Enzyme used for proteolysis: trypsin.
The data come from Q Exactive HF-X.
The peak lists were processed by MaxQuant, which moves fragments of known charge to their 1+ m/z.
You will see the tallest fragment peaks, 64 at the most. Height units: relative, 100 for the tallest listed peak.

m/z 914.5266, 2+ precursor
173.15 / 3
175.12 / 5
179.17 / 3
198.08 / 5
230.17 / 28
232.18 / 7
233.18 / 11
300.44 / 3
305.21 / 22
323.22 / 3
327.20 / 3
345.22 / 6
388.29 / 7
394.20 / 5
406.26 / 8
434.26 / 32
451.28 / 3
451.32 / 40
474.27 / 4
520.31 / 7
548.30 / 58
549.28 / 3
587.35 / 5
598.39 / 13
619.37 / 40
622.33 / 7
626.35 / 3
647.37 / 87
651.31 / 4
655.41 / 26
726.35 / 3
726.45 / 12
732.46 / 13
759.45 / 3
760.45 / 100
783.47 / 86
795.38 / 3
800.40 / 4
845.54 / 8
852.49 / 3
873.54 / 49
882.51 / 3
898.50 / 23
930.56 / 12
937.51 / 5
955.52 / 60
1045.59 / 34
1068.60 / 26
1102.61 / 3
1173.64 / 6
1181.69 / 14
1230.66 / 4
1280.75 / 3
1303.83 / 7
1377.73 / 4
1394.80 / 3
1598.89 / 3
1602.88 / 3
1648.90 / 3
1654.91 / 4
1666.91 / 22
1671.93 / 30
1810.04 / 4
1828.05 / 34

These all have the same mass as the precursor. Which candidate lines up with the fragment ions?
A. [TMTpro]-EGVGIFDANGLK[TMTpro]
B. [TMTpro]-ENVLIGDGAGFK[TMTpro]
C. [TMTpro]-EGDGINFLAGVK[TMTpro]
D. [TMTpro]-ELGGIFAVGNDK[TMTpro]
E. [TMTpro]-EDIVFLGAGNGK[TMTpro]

It's B: [TMTpro]-ENVLIGDGAGFK[TMTpro]. Ion matches (b and y): 8 for A, 22 for B, 4 for C, 4 for D and 5 for E.

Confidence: 0.99
Assignments: 305.21 cleaved tag | 327.20 int(NVL) | 406.26 a1 | 434.26 b1 | 451.32 y1 | 520.31 a2 | 548.30 b2 | 598.39 y2 | 619.37 a3 | 647.37 b3 | 655.41 y3 | 726.45 y4 | 732.46 a4 | 760.45 b4 | 783.47 y5 | 845.54 a5 | 873.54 b5 | 898.50 y6 | 930.56 b6 | 937.51 y7-H2O | 955.52 y7 | 1045.59 b7 | 1068.60 y8 | 1102.61 b8 | 1173.64 b9 | 1181.69 y9 | 1230.66 b10 | 1280.75 y10 | 1377.73 b11 | 1394.80 y11 | 1828.05 precursor